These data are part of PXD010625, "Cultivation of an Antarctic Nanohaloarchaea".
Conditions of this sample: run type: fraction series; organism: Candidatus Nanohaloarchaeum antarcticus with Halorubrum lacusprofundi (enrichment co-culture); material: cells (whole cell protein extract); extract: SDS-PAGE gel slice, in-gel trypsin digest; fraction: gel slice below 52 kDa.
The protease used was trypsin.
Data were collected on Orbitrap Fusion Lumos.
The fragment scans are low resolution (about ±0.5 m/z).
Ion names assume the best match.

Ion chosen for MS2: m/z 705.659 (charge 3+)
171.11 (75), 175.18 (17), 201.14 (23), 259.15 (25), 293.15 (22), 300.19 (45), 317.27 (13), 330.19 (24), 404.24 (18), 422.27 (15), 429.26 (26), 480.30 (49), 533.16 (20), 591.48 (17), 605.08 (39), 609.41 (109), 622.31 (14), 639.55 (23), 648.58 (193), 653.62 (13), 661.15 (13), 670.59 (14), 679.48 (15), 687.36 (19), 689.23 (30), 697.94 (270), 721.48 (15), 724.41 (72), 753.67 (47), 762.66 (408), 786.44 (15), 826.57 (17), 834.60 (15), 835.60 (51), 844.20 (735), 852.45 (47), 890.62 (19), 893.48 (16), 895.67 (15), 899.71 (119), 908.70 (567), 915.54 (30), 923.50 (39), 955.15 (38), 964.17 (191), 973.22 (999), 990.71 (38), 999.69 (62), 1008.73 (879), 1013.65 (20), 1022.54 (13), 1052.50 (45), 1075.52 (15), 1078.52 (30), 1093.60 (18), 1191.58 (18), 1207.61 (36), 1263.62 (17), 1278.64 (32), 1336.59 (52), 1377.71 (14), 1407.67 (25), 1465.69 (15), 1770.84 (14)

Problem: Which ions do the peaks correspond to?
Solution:
y1 +R	175.18
y3 +AA	317.27
y4 +Y	480.30
y5 +E	609.41
y6 +D	724.41
y7 +Q	852.45
y8 +A	923.50
y9 +E	1052.50
y10^2 +R	605.08
y11^2 +S	648.58
y12^2 +V	697.94
y13^2 +E	762.66
y14^2 +Y	844.20
y15^2 +E	908.70
y16^2 +E	973.22
y17^2 +A	1008.73
b2 +VA	171.11
b4 +EE	429.26
b11	1263.62
y11-NH3	1278.64
y11-H2O^2	639.55
y16-H2O^2	964.17
y17-H2O^2	999.69
y15-H2O^2 or b15^2	899.71

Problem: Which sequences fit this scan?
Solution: VAEEYEVSREAQDEYAAR
Est. probability: 99%